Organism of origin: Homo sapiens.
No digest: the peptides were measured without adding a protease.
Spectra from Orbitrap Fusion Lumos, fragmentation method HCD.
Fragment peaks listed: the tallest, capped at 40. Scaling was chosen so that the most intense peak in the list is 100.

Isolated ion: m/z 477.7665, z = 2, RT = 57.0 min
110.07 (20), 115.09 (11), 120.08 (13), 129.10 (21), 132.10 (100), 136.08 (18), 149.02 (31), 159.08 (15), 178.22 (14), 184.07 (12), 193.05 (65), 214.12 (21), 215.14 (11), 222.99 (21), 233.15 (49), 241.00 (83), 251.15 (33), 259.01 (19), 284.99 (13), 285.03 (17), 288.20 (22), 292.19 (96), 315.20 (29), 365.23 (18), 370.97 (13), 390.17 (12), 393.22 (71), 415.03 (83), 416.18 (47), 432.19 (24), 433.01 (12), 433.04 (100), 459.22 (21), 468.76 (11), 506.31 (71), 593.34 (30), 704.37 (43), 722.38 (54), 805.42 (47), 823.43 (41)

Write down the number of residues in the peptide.
It contains 9 residues.

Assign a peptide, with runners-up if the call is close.
AAIHISETL (99%)

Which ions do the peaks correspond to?
y1 +L (132.10) | y2 +T (233.15) | b4 (393.22) | b5 +I (506.31) | b6 +S (593.34) | b7 +E (722.38) | b8 +T (823.43) | y2-H2O (215.14) | b7-H2O (704.37) | b8-H2O (805.42) | a2 (115.09) | a4 (365.23) | parent-H2O++ (468.76) | imm(H) (110.07)

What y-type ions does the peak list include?
y1 and y2.

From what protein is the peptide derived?
Band 4.1-like protein 3 (EPB41L3, Q9Y2J2), residues 932 to 940.

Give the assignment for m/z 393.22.
The signal at m/z 393.22 corresponds to b4, namely the first 4 residues (AAIH), charge 1+.

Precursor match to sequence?
The calculated m/z equals 477.7664; accordingly, the error equals +0.3 ppm.